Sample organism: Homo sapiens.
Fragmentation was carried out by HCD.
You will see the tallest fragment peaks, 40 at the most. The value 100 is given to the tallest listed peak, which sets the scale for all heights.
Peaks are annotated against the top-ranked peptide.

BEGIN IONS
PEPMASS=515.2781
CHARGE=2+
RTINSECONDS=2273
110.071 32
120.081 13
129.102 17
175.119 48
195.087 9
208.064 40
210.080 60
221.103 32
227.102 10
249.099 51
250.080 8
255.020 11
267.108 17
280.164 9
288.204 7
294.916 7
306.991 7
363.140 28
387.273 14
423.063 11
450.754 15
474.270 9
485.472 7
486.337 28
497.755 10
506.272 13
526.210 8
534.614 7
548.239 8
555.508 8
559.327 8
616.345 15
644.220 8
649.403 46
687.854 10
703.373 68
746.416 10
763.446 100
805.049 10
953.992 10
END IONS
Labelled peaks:
mz,ion
175.119,y1 +R
288.204,y2 +L
387.273,y3 +V
486.337,y4 +V
649.403,y5 +Y
763.446,y6 +N
450.754,y7 2+ +H
267.108,b2 +EH
746.416,y6-NH3
249.099,b2-H2O
363.140,b3-H2O
526.210,b4-H2O
506.272,precursor-H2O 2+
110.071,imm H
Assignment: EHNYVVLR, firm
Precursor error: +1.3 ppm
Matched intensity: 51%
Protein's organism: Homo sapiens
Precursor neutral mass: 1028.542 Da
Order not fixed by the main ion series: none